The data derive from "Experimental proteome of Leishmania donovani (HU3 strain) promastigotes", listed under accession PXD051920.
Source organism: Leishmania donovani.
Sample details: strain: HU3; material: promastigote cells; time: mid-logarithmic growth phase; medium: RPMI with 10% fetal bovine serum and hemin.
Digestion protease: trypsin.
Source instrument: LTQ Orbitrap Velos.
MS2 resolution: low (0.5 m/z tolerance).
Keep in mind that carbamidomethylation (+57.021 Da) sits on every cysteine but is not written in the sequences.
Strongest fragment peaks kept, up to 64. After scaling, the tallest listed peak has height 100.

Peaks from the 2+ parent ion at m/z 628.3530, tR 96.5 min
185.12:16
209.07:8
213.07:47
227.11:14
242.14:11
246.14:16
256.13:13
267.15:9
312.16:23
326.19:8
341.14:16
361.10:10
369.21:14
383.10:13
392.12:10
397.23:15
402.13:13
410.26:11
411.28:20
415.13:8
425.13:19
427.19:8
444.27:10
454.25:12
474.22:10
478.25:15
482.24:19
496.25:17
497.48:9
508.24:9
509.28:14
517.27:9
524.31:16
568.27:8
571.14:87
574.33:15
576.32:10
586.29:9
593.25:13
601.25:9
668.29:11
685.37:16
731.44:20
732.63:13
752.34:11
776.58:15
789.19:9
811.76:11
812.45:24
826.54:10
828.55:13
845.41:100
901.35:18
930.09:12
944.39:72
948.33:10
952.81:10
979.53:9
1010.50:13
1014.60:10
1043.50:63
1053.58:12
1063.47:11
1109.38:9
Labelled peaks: y2 = 246.14 | y4 = 474.22 | y5 = 571.14 | y6 = 731.44 | y7 = 845.41 | y8 = 944.39 | y9 = 1043.50 | b2 = 213.07 | b3 = 312.16 | b4 = 411.28 | b6 = 685.37 | b9 = 1010.50 | b5-NH3 = 508.24 | b6-NH3 = 668.29 | a2 = 185.12
Plausible peptides:
  IVVVNCPPMVK - near certain, 99%
Mods: only the fixed ones
Molecular formula: C56H98N14O14S2
Precursor error: +6.9 ppm
Backbone bonds with an ion: 7 of 10
From protein: CRAL/TRIO domain containing protein, putative (CGC20_33980, A0A3Q8IGQ2)
Location: 265-275
Observed mass: 1254.691 Da
Residues whose order the peaks leave open: I1-V2, P8-M9, V10-K11